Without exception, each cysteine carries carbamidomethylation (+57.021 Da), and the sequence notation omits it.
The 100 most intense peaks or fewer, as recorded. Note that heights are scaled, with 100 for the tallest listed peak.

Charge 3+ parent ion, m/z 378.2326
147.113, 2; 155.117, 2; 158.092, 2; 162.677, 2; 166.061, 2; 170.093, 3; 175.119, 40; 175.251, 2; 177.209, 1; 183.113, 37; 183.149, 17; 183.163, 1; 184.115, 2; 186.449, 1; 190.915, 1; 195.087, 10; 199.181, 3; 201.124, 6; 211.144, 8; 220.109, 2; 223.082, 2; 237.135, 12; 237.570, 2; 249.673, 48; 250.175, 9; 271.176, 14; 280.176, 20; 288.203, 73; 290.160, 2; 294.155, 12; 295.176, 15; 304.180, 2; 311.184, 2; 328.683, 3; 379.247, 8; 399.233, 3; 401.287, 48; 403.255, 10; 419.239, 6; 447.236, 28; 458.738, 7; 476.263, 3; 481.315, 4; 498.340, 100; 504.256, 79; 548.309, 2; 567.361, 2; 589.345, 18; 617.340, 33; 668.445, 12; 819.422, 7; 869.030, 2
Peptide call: EVVHGLPIIR 99%
Modified residues: none
Formula: C52H89N15O13
Error: -0.4 ppm
Share of listed intensity explained: 77%
Bonds covered: 6 of 9
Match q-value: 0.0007
Neutral mass: 1131.676 Da
Labelled peaks: y4 = 498.340 | b5-18 = 504.256 | y2 = 288.203 | y4^2 = 249.673 | y3 = 401.287 | y1 = 175.119 | b6-18 = 617.340 | b4-18 = 447.236 | internal-LP-28 = 183.149 | y2-17 = 271.176 | y6 = 668.445 | internal-VH = 237.135 | internal-VHG = 294.155 | internal-HG = 195.087 | y7^2 = 403.255 | y4^2 iso1 = 250.175 | internal-LP = 211.144 | a2 = 201.124 | y4-17 = 481.315 | y1-17 = 158.092

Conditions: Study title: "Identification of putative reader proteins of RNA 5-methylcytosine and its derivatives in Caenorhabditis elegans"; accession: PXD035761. Species of origin: Caenorhabditis elegans. Enzyme used for proteolysis: trypsin. Instrument = Q Exactive. The software merged each recognised isotope cluster into one peak at charge 1.